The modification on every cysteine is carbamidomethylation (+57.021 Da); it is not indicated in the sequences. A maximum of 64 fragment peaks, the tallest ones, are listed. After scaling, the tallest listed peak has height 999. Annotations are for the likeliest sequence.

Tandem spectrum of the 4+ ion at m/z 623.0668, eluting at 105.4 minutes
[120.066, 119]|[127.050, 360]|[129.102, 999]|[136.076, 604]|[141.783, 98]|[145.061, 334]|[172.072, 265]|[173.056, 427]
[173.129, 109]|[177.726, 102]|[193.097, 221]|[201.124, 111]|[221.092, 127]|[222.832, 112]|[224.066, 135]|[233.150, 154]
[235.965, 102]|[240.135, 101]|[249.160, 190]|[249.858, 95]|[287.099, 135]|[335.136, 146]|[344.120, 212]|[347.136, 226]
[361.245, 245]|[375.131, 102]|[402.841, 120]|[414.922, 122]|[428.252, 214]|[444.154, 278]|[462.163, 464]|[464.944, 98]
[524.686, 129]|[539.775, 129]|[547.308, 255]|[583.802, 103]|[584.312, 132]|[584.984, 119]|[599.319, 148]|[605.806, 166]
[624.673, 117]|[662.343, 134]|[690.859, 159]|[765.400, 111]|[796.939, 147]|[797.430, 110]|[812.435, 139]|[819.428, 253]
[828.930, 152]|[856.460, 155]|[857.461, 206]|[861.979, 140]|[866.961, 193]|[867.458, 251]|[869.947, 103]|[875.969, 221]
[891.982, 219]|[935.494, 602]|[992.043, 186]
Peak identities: 120.066 -> y1 +T, 233.150 -> y2 +L, 361.245 -> y3 +K, 547.308 -> y5 +GE, 856.460 -> y15++, 891.982 -> y16++ +A, 935.494 -> y17++ +S, 992.043 -> y18++ +I, 173.056 -> b2 +DG, 287.099 -> b3 +N, 344.120 -> b4 +G, 812.435 -> y14-NH3++, 145.061 -> a2, 335.136 -> int. NGY, 347.136 -> int. MTN, 428.252 -> int. LGEK, 136.076 -> imm Y
Best hit: DGNGYISAAELRHVMTNLGEKLT [high]
Mods: none
Theoretical neutral mass: 2488.2380 Da
Precursor error: +0.0 ppm
Explained intensity: 37%
Bond coverage: 11 of 22
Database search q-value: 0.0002
Observed mass: 2488.238 Da
Stretches of unproven order: D1-G2, A9-L18, G19-E20

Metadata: The peptides come from proteins digested with Asp-N. The instrument was Orbitrap Exploris 480, and the fragmentation method was HCD.